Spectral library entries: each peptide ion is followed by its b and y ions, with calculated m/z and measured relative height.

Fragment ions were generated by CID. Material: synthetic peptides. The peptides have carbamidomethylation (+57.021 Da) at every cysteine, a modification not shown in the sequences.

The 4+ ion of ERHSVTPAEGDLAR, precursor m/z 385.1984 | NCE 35
<pre>
175.119,9 = y1
180.124,7 = y3²⁺
212.109,1 = b3²⁺
237.458,7 = b6³⁺
237.637,7 = y4²⁺
246.156,41 = y2
255.625,1 = b4²⁺
266.148,28 = y5²⁺
269.808,12 = b7³⁺
286.151,3 = b2
293.487,19 = b8³⁺
330.669,11 = y6²⁺
336.502,57 = b9³⁺
355.509,37 = b10³⁺
355.683,37 = b6²⁺
359.240,30 = y3
366.188,4 = y7²⁺
393.851,21 = b11³⁺
404.209,5 = b7²⁺
418.214,2 = y12³⁺
431.546,33 = b12³⁺
439.728,100 = b8²⁺
455.225,4 = b13³⁺
465.238,3 = y9²⁺
470.248,1 = y13³⁺
474.267,16 = y4
504.249,51 = b9²⁺
531.289,33 = y5
532.760,19 = b10²⁺
558.288,1 = y11²⁺
590.273,52 = b11²⁺
609.310,1 = b5
646.815,1 = b12²⁺
660.331,2 = y6
682.334,1 = b13²⁺
710.358,1 = b6
828.421,1 = y8
878.448,1 = b8
</pre>

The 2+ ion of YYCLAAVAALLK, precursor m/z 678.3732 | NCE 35
<pre>
260.197,5 = y2
327.134,23 = b2
343.234,1 = y7²⁺
373.281,10 = y3
435.295,1 = y9²⁺
444.318,39 = y4
487.165,52 = b3
515.310,79 = y10²⁺
515.355,79 = y5
596.842,8 = y11²⁺
600.249,22 = b4
614.424,38 = y6
671.286,10 = b5
685.461,52 = y7
742.323,25 = b6
756.498,94 = y8
841.391,24 = b7
869.582,68 = y9
912.428,24 = b8
983.466,10 = b9
1029.613,100 = y10
1096.550,10 = b10
1192.676,2 = y11
1209.634,12 = b11
</pre>

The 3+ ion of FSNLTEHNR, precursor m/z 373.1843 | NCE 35
<pre>
145.085,1 = y2²⁺
175.119,4 = y1
213.614,18 = y3²⁺
235.108,100 = b2
278.135,4 = y4²⁺
289.162,23 = y2
328.659,57 = y5²⁺
349.151,8 = b3
385.201,73 = y6²⁺
415.196,3 = b7²⁺
426.221,30 = y3
462.235,8 = b4
472.217,2 = b8²⁺
555.263,26 = y4
563.282,2 = b5
656.311,54 = y5
692.325,2 = b6
769.395,4 = y6
</pre>

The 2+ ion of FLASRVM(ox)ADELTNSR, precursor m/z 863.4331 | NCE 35
<pre>
261.160,2 = b2
262.151,3 = y2
332.197,1 = b3
376.194,5 = y3
411.221,2 = b7²⁺
419.229,1 = b4
453.220,3 = y8²⁺
477.242,4 = y4
504.253,1 = b9²⁺
575.330,8 = b5
576.272,2 = y10²⁺
590.326,28 = y5
625.316,3 = b11²⁺
654.322,3 = y11²⁺
674.398,5 = b6
719.368,100 = y6
733.357,6 = y13²⁺
776.377,6 = b14²⁺
789.899,8 = y14²⁺
821.434,12 = b7
834.395,13 = y7
892.471,2 = b8
905.432,7 = y8
1007.498,62 = b9
1052.468,4 = y9
1136.541,13 = b10
1151.536,6 = y10
1249.625,4 = b11
1307.637,1 = y11
1350.672,2 = b12
1394.669,1 = y12
1464.715,3 = b13
1465.706,12 = y13
1551.747,4 = b14
</pre>

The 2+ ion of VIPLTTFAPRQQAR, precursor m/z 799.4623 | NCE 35
<pre>
246.156,1 = y2
310.213,1 = b3
374.215,1 = y3
413.736,3 = y7²⁺
423.297,1 = b4
487.270,2 = y8²⁺
502.273,5 = y4
524.344,2 = b5
537.794,2 = y9²⁺
588.318,4 = y10²⁺
625.392,1 = b6
658.374,1 = y5
676.888,2 = b12²⁺
693.386,100 = y12²⁺
712.406,4 = b13²⁺
749.928,6 = y13²⁺
755.427,12 = y6
772.460,4 = b7
826.464,3 = y7
843.497,1 = b8
940.550,1 = b9
973.533,3 = y8
1074.580,3 = y9
1096.651,3 = b10
1175.628,2 = y10
1224.710,1 = b11
1288.712,1 = y11
1352.769,1 = b12
1385.765,3 = y12
1423.806,8 = b13
1498.849,1 = y13
</pre>

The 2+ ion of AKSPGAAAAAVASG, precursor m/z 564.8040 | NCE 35
<pre>
163.071,6 = y2
200.139,14 = b2
234.108,19 = y3
287.171,16 = b3
292.164,1 = b7²⁺
333.177,8 = y4
363.201,1 = b9²⁺
384.224,15 = b4
398.719,10 = b10²⁺
404.214,13 = y5
441.246,9 = b5
448.253,21 = b11²⁺
475.251,31 = y6
483.772,70 = b12²⁺
512.283,34 = b6
527.288,82 = b13²⁺
529.285,8 = y13²⁺
546.288,47 = y7
583.320,23 = b7
617.325,12 = y8
654.357,31 = b8
688.362,2 = y9
725.394,26 = b9
745.384,3 = y10
796.431,41 = b10
842.437,41 = y11
895.500,100 = b11
929.469,27 = y12
966.537,67 = b12
1053.569,1 = b13
</pre>

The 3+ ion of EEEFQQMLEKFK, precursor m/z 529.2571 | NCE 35
<pre>
259.092,3 = b2
276.163,8 = y4²⁺
294.181,4 = y2
388.135,2 = b3
422.276,4 = y3
462.255,2 = y7²⁺
535.203,1 = b4
551.319,3 = y4
599.818,100 = y9²⁺
646.795,8 = b10²⁺
664.339,88 = y10²⁺
664.403,88 = y5
720.329,1 = b11²⁺
728.861,1 = y11²⁺
791.321,1 = b6
795.443,3 = y6
922.361,1 = b7
923.502,1 = y7
1035.445,1 = b8
1051.560,1 = y8
1164.488,1 = b9
</pre>

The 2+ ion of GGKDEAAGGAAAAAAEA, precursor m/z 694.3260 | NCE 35
<pre>
219.098,1 = y2
243.145,1 = b3
290.135,1 = y3
358.172,3 = b4
361.172,3 = y4
372.170,1 = b9²⁺
407.688,1 = b10²⁺
432.209,4 = y5
443.207,2 = b11²⁺
487.215,8 = b5
503.246,9 = y6
514.244,8 = b13²⁺
549.762,8 = b14²⁺
558.252,15 = b6
574.283,9 = y7
585.281,16 = b15²⁺
629.289,12 = b7
637.305,11 = y15²⁺
645.320,10 = y8
649.802,100 = b16²⁺
665.815,9 = y16²⁺
686.310,37 = b8
702.342,1 = y9
743.332,18 = b9
759.363,2 = y10
814.369,27 = b10
830.400,10 = y11
885.406,27 = b11
901.437,6 = y12
956.443,22 = b12
1027.480,15 = b13
1030.480,2 = y13
1098.517,1 = b14
1145.507,2 = y14
1169.555,2 = b15
1273.602,1 = y15
1298.597,1 = b16
</pre>